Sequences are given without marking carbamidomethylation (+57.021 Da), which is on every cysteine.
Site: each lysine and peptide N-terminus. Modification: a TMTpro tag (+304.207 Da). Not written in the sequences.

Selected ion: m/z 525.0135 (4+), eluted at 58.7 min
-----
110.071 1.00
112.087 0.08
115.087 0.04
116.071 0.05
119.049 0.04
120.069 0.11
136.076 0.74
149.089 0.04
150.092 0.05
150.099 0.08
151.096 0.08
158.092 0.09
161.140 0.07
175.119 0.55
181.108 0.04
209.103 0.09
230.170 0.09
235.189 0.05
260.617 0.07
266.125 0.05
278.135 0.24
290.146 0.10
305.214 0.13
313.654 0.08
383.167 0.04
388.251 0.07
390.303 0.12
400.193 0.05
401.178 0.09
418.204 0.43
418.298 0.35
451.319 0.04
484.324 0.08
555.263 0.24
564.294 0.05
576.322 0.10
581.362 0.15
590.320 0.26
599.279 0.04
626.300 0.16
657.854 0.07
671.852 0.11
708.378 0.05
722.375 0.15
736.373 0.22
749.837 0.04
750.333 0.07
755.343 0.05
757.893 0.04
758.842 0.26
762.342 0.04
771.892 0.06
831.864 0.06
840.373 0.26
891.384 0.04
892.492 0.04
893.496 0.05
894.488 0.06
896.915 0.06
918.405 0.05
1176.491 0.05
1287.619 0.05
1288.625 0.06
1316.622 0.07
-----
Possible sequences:
#1 IYPSREEYEAHQDR	99%
Mods: only the fixed ones | Molecular formula: C85[13C]7H138N24[15N]2O30 | Theoretical neutral mass: 2096.0248 Da | Precursor error: +0.1 ppm | Explained intensity: 77% | Backbone bonds with an ion: 10 of 13 | Measured neutral mass: 2096.025 Da | Order not shown by the fragments: P3-R5
Peak identities:
ion	m/z
imm(H)	110.071
imm(R-NH3)	112.087
imm(Y)	136.076
y1-NH3	158.092
y1	175.119
int AH-CO	181.108
int AH	209.103
int HQ	266.125
y4++	278.135
y2	290.146
cleaved tag	305.214
y5++	313.654
a1	390.303
y3-H2O	400.193
y3-NH3	401.178
y3	418.204
b1	418.298
y4	555.263
b2	581.362
b7++	590.320
int PSREE	599.279
y5	626.300
b8++	671.852
b9++	736.373
y12-H2O++	749.837
y12-NH3++	750.333
y6	755.343
y12++	758.842
int PSREEY	762.342
b10++	771.892
y13-NH3++	831.864
y13++	840.373
y7	918.405
y9	1176.491

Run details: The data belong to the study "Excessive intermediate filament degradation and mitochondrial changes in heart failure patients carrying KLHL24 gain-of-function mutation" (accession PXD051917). Sample: Homo sapiens. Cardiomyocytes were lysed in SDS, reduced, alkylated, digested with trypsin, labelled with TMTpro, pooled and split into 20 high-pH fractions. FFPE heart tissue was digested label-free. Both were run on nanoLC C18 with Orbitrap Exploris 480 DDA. The protein sample was treated with trypsin for digestion. MS instrument: Orbitrap Exploris 480 | fragmentation: HCD.